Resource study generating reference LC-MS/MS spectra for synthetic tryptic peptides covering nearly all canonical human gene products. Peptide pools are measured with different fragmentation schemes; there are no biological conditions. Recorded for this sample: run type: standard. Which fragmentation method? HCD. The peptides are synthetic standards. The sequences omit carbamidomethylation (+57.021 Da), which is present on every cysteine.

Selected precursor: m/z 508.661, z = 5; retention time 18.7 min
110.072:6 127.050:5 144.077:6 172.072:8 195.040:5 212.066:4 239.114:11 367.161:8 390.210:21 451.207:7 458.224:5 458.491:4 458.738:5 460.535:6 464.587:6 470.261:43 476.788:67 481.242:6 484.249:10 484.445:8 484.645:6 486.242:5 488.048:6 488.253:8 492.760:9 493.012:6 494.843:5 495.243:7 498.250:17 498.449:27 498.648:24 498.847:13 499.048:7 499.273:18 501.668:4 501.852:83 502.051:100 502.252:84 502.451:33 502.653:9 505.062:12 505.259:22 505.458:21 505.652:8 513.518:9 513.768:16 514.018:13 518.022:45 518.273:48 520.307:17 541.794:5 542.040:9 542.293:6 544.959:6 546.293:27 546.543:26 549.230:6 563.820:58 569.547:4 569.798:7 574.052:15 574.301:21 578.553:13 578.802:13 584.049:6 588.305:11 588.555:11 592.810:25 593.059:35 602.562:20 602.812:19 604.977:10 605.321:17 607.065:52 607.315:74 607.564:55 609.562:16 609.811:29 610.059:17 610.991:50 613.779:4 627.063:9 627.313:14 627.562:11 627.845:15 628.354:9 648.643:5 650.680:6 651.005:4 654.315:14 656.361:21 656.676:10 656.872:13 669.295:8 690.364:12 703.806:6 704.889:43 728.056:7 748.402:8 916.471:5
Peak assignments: {"390.21": "y3 +SQR", "476.79": "y8²⁺", "520.31": "y9²⁺ +S", "563.82": "y10²⁺ +S", "627.85": "y11²⁺ +Q", "656.36": "y12²⁺ +G", "704.89": "y13²⁺ +P", "470.26": "y13³⁺", "748.40": "y14²⁺ +S", "499.27": "y14³⁺", "544.96": "y15³⁺ +H", "610.99": "y17³⁺ +PT", "656.68": "y18³⁺ +H", "690.36": "y19³⁺ +T", "728.06": "y20³⁺ +L", "172.07": "b2 +NG", "212.07": "b3-NH3", "144.08": "a2", "505.06": "prec-H2O⁵⁺", "505.26": "prec-NH3⁵⁺", "481.24": "int. ELTH", "110.07": "immonium H", "505.46": "prec-NH3⁵⁺ M+1"}
Rank 1: NGGELTHPTHSPGQSSPRPVISQR (0.99)
Mods: none
Chemical formula: C106H171N37O36
Matched intensity: 26%
Cleavages seen: 14 of 23
Residues whose order the peaks leave open: N1-G2, G3-E4, P8-T9, P17-I21, S22-R24